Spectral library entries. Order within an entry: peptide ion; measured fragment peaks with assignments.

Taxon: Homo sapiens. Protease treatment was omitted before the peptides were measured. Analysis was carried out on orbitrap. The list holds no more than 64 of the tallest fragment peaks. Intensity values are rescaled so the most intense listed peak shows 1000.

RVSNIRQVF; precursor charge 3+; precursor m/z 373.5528
84.043(85)
84.081(199)
86.097(653) "immonium L/I"
87.056(41) "immonium N"
91.058(354)
101.071(42) "immonium Q"
107.050(49)
110.071(130)
112.087(35) "immonium R-NH3"
114.595(26)
115.087(36)
119.049(40)
120.081(957) "b2-NH3++"
129.102(128)
136.076(349)
157.108(31)
166.086(387) "y1"
169.134(30)
182.081(28)
185.102(65)
203.102(30)
207.112(50)
237.134(30)
239.112(64)
256.175(42) "b2"
270.976(59)
285.010(163)
286.009(53)
287.007(446)
298.176(32)
301.059(27)
305.018(81)
331.098(39)
339.212(32)
343.210(29) "b3"
349.724(26)
355.070(253)
356.239(32)
357.068(721)
362.183(55)
389.612(48)
394.180(35)
405.239(43)
419.239(61) "b7-NH3++"
421.613(28)
427.256(34)
446.263(50)
454.242(32)
454.778(106)
457.252(165) "b4"
471.143(49)
549.316(79) "y4"
570.336(48) "b5"
586.297(33)
605.030(49)
709.403(128)
726.436(906) "b6"
741.459(131)
743.464(113)
826.499(458) "a7"
854.496(854) "b7"
925.567(1000) "a8"
953.563(173) "b8"
1118.641(142) "precursor"
How sure: 0.99

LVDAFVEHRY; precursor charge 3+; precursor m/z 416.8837
87.055(51)
87.100(19)
88.040(15) "immonium D"
107.049(76)
110.071(103) "immonium H"
120.081(866) "immonium F"
130.064(23)
136.075(142) "immonium Y"
141.066(19)
145.451(18)
146.060(23)
159.076(207) "int(DA-CO)"
166.086(34)
169.097(23)
185.165(664) "a2"
187.071(164) "int(DA)"
187.107(43) "int(VD-CO)"
191.117(70) "int(AF-CO)"
213.160(89) "b2"
215.102(168) "int(VD)"
219.112(60) "int(AF)"
219.149(160) "int(FV-CO)"
219.866(22)
229.118(19) "int(VE)"
235.082(21)
247.143(55) "int(FV)"
250.118(53)
252.107(46)
277.139(24)
286.140(123) "int(VDA)"
287.138(50)
289.118(75)
303.144(16)
333.149(20)
334.139(189) "int(DAF)"
338.181(103) "y2"
344.184(15)
351.703(15)
372.664(37)
405.211(27)
412.655(15)
421.170(29)
423.208(25) "int(EHR)"
429.682(75)
433.210(31) "int(VDAF)"
441.220(37)
458.216(36) "y3-NH3"
461.230(92) "y7++"
475.240(553) "y3"
486.225(24)
518.744(125) "y8++"
540.283(59)
568.278(51) "y9++"
569.243(21)
586.277(66) "y4-H2O"
587.258(18) "y4-NH3"
592.266(17)
604.284(871) "y4"
686.325(26) "y5-NH3"
692.645(17)
703.350(1000) "y5"
850.420(649) "y6"
921.456(153) "y7"
1036.487(87) "y8"
How sure: 0.99